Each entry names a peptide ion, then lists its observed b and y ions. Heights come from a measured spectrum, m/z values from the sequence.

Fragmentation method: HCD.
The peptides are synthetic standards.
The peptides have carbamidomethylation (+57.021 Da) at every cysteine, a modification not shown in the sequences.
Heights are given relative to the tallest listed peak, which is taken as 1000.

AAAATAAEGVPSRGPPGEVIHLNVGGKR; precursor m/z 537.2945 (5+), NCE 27
143.081(146) [b2+]
175.119(21) [y1+]
214.119(94) [b3+]
285.156(31) [b4+]
386.203(31) [b5+]
417.257(10) [y4+]
440.759(42) [y8++]
457.241(31) [b6+]
497.301(21) [y9++]
528.278(21) [b7+]
546.835(21) [y10++]
591.667(10) [y17+++]
624.018(1000) [y18+++]
630.368(31) [y6+]
639.867(10) [y12++]
657.041(52) [y19+++]
676.048(312) [y20+++]
688.394(31) [y13++]
714.342(52) [b9+]
719.063(156) [y21+++]
742.742(198) [y22+++]
766.421(73) [y23+++]
800.103(21) [y24+++]
880.511(21) [y8+]
935.524(10) [y18++]

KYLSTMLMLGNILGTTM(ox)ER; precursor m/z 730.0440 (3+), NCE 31
175.119(130) [y1+]
405.250(40) [b3+]
412.203(50) [y7++]
419.231(60) [b7++]
541.293(40) [b9++]
552.245(70) [y4+]
593.329(30) [b5+]
626.825(50) [b11++]
653.292(140) [y5+]
683.367(190) [b12++]
710.314(1000) [y6+]
724.370(170) [b6+]
823.398(680) [y7+]
837.454(200) [b7+]
936.482(70) [y8+]
968.494(360) [b8+]
1050.525(40) [y9+]
1081.578(100) [b9+]
1107.546(70) [y10+]
1138.600(110) [b10+]
1252.643(290) [b11+]
1365.727(50) [b12+]

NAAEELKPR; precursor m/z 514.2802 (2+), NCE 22
175.119(70) [y1+]
186.087(680) [b2+]
257.124(340) [b3+]
272.172(570) [y2+]
386.167(230) [b4+]
386.222(80) [y6++]
400.267(360) [y3+]
421.740(1000) [y7++]
457.259(420) [y8++]
513.351(490) [y4+]
515.210(300) [b5+]
628.294(240) [b6+]
642.393(460) [y5+]
756.389(60) [b7+]
771.436(870) [y6+]
842.473(820) [y7+]
913.510(30) [y8+]

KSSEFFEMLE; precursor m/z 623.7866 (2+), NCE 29
148.060(750) [y1+]
261.145(600) [y2+]
303.166(10) [b3+]
363.676(20) [b6++]
392.185(70) [y3+]
428.198(80) [b7++]
432.209(40) [b4+]
493.718(30) [b8++]
521.228(40) [y4+]
550.260(10) [b9++]
579.277(100) [b5+]
668.296(30) [y5+]
726.346(120) [b6+]
855.388(620) [b7+]
986.429(1000) [b8+]
1099.513(300) [b9+]

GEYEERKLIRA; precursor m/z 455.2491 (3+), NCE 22
187.071(140) [b2+]
350.135(10) [b3+]
359.240(20) [y3+]
378.764(80) [y6++]
443.285(60) [y7++]
472.324(30) [y4+]
503.254(10) [b8++]
507.806(180) [y8++]
589.338(1000) [y9++]

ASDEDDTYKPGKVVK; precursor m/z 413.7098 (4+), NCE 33
147.113(320) [y1+]
159.076(190) [b2+]
173.128(30) [y3++]
246.181(230) [y2+]
274.103(20) [b3+]
314.213(160) [y6++]
340.546(10) [y9+++]
345.250(100) [y3+]
378.261(70) [y7++]
403.146(10) [b4+]
459.792(60) [y8++]
473.345(30) [y4+]
510.316(170) [y9++]
530.366(90) [y5+]
567.830(170) [y10++]
625.343(310) [y11++]
627.419(1000) [y6+]
689.864(160) [y12++]
747.378(90) [y13++]
755.514(180) [y7+]
918.577(70) [y8+]
1019.625(20) [y9+]

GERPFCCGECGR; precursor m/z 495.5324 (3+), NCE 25
175.119(40) [y1+]
187.071(120) [b2+]
196.589(30) [y3++]
232.140(100) [y2+]
289.621(60) [y5++]
294.150(80) [b5++]
343.172(230) [b3+]
369.637(190) [y6++]
374.166(450) [b6++]
392.171(500) [y3+]
449.652(210) [y7++]
454.181(220) [b7++]
482.692(140) [b8++]
521.214(280) [y4+]
547.213(90) [b9++]
571.712(190) [y9++]
578.235(1000) [y5+]
587.294(510) [b5+]
627.228(10) [b10++]
649.763(280) [y10++]
738.266(600) [y6+]
747.324(250) [b6+]
898.296(60) [y7+]
907.355(60) [b7+]
964.376(40) [b8+]
1093.419(20) [b9+]

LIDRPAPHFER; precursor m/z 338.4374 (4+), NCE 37
175.119(860) [y1+]
226.119(30) [y3++]
229.119(20) [y5+++]
294.648(210) [y4++]
304.162(210) [y2+]
337.182(30) [y8+++]
343.174(140) [y5++]
378.693(10) [y6++]
427.219(20) [y7++]
451.230(1000) [y3+]
505.270(90) [y8++]
562.783(90) [y9++]
588.289(480) [y4+]
685.342(260) [y5+]
756.379(60) [y6+]
853.432(140) [y7+]